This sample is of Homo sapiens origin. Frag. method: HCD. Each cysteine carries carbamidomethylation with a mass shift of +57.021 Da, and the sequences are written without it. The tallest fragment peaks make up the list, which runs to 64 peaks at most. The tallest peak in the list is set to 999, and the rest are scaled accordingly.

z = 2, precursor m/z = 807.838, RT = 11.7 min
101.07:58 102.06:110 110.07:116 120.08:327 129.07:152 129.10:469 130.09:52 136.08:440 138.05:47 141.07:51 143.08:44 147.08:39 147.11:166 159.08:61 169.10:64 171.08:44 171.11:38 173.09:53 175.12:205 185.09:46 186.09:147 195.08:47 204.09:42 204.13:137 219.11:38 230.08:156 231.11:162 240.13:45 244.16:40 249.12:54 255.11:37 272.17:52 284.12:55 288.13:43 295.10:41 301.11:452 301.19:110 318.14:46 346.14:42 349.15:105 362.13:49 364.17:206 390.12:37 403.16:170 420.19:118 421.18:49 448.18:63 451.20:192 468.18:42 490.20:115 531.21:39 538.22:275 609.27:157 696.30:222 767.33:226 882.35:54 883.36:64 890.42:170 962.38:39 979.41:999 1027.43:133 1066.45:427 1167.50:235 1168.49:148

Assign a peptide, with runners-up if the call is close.
#1 AGGDFTSPDASASSCGK (99%)

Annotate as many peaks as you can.
979.41 → y10
129.10 → y1-H2O
301.11 → b4
1066.45 → y11
120.08 → imm(F)
538.22 → y5
1167.50 → y12
767.33 → y8
696.30 → y7
364.17 → y3
451.20 → y4
147.11 → y1
231.11 → internal FT-H2O
609.27 → y6
230.08 → internal GGD
129.07 → b2
186.09 → b3
204.13 → y2
420.19 → a5
490.20 → y10²⁺
448.18 → b5
159.08 → internal AS
101.07 → a2
284.12 → internal PDA
882.35 → y9
249.12 → internal FT
130.09 → y1-NH3
141.07 → internal AS-H2O
185.09 → internal SP
962.38 → y10-NH3
531.21 → b6-H2O